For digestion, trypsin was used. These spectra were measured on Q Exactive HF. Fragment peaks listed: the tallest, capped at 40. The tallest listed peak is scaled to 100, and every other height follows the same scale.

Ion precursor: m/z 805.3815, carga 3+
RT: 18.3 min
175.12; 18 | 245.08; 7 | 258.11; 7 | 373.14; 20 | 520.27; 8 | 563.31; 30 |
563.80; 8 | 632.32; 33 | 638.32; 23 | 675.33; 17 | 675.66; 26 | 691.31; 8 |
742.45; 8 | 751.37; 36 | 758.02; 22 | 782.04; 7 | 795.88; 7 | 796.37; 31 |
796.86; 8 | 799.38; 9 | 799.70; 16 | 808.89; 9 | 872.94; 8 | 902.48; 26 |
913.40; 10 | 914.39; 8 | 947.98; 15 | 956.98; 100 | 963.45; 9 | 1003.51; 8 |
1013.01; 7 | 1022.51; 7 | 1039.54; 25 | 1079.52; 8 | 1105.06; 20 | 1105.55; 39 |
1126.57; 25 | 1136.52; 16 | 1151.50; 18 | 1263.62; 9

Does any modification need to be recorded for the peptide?
Yes (carbamidomethylation on C15).

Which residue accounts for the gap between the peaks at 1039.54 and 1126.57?
The spacing comes out at 87.03. That corresponds to serine (S), residue mass 87.03.

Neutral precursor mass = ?
2413.123 Da. Working: subtract the proton mass 1.00728 from the m/z, then multiply by 3.

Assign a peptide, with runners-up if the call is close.
AADDEPAKDTHHSHC(cam)QNLVLR (0.99)

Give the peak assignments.
175.12  y(1)
245.08  internal-DE
258.11  b(3)
373.14  b(4)
520.27  y(8)^2+
563.80  y(9)^2+
632.32  y(10)^2+
742.45  y(6)
751.37  y(12)^2+
758.02  y(19)^3+
799.38  precursor-H2O^3+
799.70  precursor-NH3^3+
808.89  y(13)^2+
872.94  y(14)^2+
902.48  y(7)
913.40  b(9)
947.98  y(16)-H2O^2+
956.98  y(16)^2+
1022.51  y(8)-NH3
1039.54  y(8)
1126.57  y(9)
1136.52  y(19)^2+
1151.50  b(11)
1263.62  y(10)